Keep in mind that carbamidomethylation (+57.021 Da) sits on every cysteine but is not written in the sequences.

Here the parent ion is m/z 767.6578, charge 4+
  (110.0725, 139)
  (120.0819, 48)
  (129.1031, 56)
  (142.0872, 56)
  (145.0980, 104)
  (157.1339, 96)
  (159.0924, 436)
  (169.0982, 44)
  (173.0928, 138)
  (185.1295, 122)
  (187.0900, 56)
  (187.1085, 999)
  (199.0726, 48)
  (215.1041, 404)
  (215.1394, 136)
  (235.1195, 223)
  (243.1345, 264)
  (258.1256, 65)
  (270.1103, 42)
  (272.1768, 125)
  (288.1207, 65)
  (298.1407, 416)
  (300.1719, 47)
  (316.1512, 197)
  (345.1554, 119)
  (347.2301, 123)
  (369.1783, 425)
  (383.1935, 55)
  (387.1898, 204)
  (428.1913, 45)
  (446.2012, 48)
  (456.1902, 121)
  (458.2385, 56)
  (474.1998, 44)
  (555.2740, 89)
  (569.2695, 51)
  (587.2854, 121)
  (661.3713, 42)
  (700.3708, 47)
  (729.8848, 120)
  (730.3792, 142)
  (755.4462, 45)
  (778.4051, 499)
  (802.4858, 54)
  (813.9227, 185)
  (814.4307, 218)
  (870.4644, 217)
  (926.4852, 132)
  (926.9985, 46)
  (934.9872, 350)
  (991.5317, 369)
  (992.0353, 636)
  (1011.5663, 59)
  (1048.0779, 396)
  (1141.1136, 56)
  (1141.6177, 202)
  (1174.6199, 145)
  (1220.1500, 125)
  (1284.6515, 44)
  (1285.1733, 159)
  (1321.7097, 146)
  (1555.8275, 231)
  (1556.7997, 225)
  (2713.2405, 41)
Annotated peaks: 347.23 [y(3)], 755.45 [y(7)], 1011.57 [y(9)], 1174.62 [y(10)], 1321.71 [y(11)], 729.88 [y(12)(2+)], 1555.83 [y(13)], 778.41 [y(13)(2+)], 813.92 [y(14)(2+)], 870.46 [y(15)(2+)], 934.99 [y(16)(2+)], 991.53 [y(17)(2+)], 1048.08 [y(18)(2+)], 1141.11 [y(19)(2+)], 1220.15 [y(21)(2+)], 1284.65 [y(22)(2+)], 215.10 [b(2)], 316.15 [b(3)], 387.19 [b(4)], 129.10 [y(1)-H2O], 926.49 [y(16)-NH3(2+)], 298.14 [b(3)-H2O], 369.18 [b(4)-H2O], 187.11 [a(2)], 145.10 [int(TA-CO)], 157.13 [int(AI-CO)], 169.10 [int(AP)], 173.09 [int(TA)], 185.13 [int(AI)], 215.14 [int(IE-CO)], 235.12 [int(PH)], 243.13 [int(IE)], 258.13 [int(AW)], 270.11 [int(ESA-H2O)], 272.18 [int(WL-CO)], 288.12 [int(ESA)], 300.17 [int(WL)], 345.16 [int(SAW)], 458.24 [int(SAWL)], 474.20 [int(ESAW)], 110.07 [imm. H], 120.08 [imm. F], 159.09 [imm. W], 814.43 [y(14)(2+) isotope], 992.04 [y(17)(2+) isotope]
Sequences that fit:
* DVTAIESAWLLELAPHFYQQGTHLSLK, probability 99%
Mods: none
Matched intensity: 85%
Bonds covered: 18 of 26
Species: Homo sapiens
Observed mass: 3066.602 Da

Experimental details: The sample is from Homo sapiens. Proteins were digested with trypsin. Fragmentation method: HCD.